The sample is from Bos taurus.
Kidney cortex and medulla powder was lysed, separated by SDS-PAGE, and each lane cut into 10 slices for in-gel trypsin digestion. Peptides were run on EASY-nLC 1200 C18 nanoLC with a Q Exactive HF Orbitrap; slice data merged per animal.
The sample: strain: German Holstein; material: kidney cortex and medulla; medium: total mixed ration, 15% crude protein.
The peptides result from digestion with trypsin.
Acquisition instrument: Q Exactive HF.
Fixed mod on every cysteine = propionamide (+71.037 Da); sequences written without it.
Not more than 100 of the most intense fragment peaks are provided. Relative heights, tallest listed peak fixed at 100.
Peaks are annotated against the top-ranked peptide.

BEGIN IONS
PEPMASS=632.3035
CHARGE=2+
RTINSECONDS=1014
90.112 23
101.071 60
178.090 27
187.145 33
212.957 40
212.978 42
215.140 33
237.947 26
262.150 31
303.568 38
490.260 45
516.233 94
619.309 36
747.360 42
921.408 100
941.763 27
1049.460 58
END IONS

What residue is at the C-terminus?
Arginine, symbol R.

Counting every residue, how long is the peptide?
It has 10 residues.

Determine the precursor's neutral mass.
1262.592 Da, which is the difference m/z − 1.00728 multiplied by 2.

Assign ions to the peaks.
101.07  immonium Q
187.15  a2
215.14  b2
262.15  y2
490.26  y4
516.23  y8-H2O++
619.31  y5
747.36  y6
921.41  y7
1049.46  y8

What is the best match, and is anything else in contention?
LTQCQEEVSR
Conf.: 99%
Runners-up: n/a

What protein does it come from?
Ia antigen-associated invariant chain (CD74, A0A3Q1MEG8), residues 192 to 201.

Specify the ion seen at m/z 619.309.
The annotation at m/z 619.309 is y5, which stands for the last 5 residues (EEVSR), charge 1+.

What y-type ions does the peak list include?
y2, y4, y5, y6, y7 and y8.